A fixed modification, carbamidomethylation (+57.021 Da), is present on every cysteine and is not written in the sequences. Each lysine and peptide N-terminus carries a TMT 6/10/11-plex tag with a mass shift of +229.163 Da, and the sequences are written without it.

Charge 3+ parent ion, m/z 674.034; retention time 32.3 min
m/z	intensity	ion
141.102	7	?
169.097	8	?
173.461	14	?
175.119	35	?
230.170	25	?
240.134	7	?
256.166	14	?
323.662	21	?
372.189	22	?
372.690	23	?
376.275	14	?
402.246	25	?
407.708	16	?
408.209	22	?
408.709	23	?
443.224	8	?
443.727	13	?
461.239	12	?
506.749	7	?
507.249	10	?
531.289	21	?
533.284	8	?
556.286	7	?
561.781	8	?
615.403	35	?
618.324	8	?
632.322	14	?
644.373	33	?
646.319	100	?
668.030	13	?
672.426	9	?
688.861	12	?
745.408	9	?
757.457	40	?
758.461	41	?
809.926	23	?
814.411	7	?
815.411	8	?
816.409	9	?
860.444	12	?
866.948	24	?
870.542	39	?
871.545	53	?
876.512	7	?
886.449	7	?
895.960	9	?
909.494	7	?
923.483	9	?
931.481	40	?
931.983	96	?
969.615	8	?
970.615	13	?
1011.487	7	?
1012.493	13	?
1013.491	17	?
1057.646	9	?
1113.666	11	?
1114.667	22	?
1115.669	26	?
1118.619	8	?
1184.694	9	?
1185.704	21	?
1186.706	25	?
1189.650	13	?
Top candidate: unidentified
Measured neutral mass: 2019.080 Da

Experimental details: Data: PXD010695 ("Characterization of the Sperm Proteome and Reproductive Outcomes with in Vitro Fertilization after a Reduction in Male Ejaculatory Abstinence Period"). Source organism: Homo sapiens. The proteins were cleaved with trypsin. Spectra were acquired by HCD fragmentation; the instrument was Orbitrap Fusion.